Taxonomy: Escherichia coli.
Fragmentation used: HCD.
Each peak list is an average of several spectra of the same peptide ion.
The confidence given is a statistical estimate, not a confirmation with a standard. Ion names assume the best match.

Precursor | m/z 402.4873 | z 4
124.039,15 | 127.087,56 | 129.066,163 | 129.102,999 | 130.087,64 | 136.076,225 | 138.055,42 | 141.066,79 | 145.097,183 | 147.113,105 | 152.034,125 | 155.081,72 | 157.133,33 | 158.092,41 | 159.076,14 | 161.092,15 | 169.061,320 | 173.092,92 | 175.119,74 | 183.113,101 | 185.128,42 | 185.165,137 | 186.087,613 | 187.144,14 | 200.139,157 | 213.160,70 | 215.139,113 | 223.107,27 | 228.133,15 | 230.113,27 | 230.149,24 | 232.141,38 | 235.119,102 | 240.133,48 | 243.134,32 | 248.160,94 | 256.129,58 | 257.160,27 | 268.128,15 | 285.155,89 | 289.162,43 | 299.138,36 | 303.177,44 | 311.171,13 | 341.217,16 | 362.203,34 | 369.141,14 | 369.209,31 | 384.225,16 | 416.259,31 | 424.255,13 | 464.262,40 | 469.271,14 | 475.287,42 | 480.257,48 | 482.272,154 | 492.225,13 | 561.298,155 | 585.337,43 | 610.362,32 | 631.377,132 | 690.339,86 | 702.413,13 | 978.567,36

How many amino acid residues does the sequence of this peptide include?
Residues: 15.

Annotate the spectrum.
129.102  y(1)-H2O
130.087  y(1)-NH3
147.113  y(1)
158.092  a(2)
169.061  b(2)-NH3
186.087  b(2)
230.149  y(2)-H2O
248.160  y(2)
256.129  internal PGT
257.160  a(3)
268.128  b(3)-NH3
285.155  b(3)
341.217  internal QVL
369.209  internal PGTI
464.262  y(4)-H2O
469.271  b(5)
482.272  y(4)
610.362  y(5)
702.413  y(13)-H2O++
978.567  y(9)

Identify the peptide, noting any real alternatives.
GQVLAK[Dioxidation]PGTIKPHTK, almost certain

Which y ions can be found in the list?
y1, y2, y4, y5 and y9.